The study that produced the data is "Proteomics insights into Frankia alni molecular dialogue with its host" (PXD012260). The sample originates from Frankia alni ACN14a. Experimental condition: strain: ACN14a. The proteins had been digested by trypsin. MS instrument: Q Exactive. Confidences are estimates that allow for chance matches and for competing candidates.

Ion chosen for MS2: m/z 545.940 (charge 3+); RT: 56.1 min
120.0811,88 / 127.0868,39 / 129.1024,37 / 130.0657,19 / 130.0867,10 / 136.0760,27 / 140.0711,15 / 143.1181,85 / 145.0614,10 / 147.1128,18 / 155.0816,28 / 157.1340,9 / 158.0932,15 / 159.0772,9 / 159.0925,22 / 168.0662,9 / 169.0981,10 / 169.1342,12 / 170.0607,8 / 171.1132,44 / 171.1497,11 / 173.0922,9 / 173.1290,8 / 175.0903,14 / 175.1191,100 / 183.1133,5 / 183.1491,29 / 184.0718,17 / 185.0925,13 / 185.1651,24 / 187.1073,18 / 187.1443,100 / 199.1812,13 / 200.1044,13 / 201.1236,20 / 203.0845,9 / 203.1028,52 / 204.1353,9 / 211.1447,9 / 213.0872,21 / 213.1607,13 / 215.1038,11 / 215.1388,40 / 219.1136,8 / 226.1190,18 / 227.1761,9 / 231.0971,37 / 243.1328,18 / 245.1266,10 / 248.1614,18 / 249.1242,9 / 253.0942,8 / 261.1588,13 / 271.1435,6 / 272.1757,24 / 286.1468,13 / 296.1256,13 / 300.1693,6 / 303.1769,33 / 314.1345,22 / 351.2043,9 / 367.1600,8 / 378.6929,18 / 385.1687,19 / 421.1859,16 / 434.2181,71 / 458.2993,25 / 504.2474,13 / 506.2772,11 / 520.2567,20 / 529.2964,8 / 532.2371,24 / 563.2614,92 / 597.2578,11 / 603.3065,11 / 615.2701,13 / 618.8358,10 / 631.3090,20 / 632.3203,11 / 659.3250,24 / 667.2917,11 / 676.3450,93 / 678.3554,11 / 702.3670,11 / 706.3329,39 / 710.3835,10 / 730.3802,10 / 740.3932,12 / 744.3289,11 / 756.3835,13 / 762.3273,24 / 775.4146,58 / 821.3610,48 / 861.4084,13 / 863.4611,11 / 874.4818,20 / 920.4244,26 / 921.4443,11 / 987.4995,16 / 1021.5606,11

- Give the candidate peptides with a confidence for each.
  TEPDTAFVVLEMGAR (confidence 99%)

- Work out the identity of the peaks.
  120.0811 imm F | 158.0932 y1-NH3 | 175.1191 y1 | 203.1028 a2 | 213.0872 b2-H2O | 231.0971 b2 | 286.1468 y3-NH3 | 296.1256 int PDT-H2O | 303.1769 y3 | 314.1345 int PDT | 434.2181 y4 | 532.2371 int PDTAF | 563.2614 y5 | 597.2578 b6-H2O | 615.2701 b6 | 631.3090 int PDTAFV | 659.3250 y6-NH3 | 676.3450 y6 | 744.3289 b7-H2O | 762.3273 b7 | 775.4146 y7 | 861.4084 b8 | 874.4818 y8 | 1021.5606 y9

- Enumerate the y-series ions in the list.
  y1, y3, y4, y5, y6, y7, y8 and y9.